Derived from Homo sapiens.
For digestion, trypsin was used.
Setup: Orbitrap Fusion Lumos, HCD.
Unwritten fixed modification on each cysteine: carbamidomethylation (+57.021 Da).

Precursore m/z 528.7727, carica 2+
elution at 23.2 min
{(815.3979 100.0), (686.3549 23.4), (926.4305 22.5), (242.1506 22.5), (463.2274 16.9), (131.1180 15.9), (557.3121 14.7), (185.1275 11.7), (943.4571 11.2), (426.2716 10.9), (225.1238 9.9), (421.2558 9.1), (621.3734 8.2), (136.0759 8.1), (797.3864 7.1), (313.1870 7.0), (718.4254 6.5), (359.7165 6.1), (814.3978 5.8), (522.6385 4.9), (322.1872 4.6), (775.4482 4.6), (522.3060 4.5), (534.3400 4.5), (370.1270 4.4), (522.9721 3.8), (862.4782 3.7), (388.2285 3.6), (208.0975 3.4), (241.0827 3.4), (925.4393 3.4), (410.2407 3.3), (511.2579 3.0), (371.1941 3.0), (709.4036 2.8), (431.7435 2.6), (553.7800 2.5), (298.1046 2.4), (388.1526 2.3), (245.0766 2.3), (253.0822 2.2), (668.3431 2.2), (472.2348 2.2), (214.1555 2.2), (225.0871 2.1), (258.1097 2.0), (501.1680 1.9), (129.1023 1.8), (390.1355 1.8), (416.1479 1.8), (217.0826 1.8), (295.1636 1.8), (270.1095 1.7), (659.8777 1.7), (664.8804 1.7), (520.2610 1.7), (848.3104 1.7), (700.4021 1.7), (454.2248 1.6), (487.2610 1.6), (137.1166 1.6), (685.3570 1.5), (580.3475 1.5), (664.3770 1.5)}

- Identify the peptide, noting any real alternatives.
  LQEEMLQR[+10.0083] (secure, 99%)

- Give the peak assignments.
  185.13: y1
313.19: y2
426.27: y3
557.31: y4
686.35: y5
815.40: y6
943.46: y7
472.23: y7^2
242.15: b2
371.19: b3
668.34: y5-H2O
797.39: y6-H2O
925.44: y7-H2O
926.43: y7-NH3
463.23: y7-H2O^2
225.12: b2-NH3
214.16: a2
520.26: precursor-NH3^2
258.11: internal QE
390.14: internal EEM

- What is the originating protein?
  Vimentin (VIM, P08670), residues 189 to 196.

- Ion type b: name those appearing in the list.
  b2 and b3.

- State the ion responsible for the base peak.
  What appears at m/z 815.3979 is y6, namely the last 6 residues (EEMLQR), charge 1+.